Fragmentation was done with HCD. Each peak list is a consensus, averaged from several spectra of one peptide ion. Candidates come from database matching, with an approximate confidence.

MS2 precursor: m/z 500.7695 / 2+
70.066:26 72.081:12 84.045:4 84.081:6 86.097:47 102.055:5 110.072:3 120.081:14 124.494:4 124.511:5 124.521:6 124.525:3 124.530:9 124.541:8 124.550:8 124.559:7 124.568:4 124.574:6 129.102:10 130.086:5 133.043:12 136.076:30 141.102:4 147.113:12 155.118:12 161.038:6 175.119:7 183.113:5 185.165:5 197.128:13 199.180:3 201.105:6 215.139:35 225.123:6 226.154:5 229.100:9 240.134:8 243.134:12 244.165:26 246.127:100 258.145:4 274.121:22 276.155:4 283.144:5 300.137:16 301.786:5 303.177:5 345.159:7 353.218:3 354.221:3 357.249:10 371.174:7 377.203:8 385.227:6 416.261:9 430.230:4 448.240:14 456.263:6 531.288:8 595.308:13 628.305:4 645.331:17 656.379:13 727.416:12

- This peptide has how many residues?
  Residues: 9.

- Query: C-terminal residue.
  Lysine, symbol K.

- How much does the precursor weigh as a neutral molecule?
  It is 999.524 Da, since (m/z − 1.00728) × 2 gives that value.

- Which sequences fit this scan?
  C[Carbamidomethyl]IAPAMLPK
Confidence: 99%

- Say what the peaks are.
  {"70.066": "imm P", "84.081": "imm K-17", "86.097": "imm L/I", "129.102": "y1-18", "130.086": "y1-17", "133.043": "a1", "147.113": "y1", "226.154": "y2-18", "240.134": "internal-APA", "244.165": "y2", "246.127": "a2", "274.121": "b2", "300.137": "internal-PAM", "345.159": "b3", "353.218": "internal-IAPA", "357.249": "y3", "371.174": "internal-APAM", "656.379": "y6", "727.416": "y7"}

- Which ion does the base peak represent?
  m/z 246.127 represents a2, namely the first 2 residues (CI), charge 1+, minus CO.

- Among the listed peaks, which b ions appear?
  b2 and b3.

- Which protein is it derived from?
  Glyoxalase ElbB (elbB, P0ABU5), residues 135 to 143.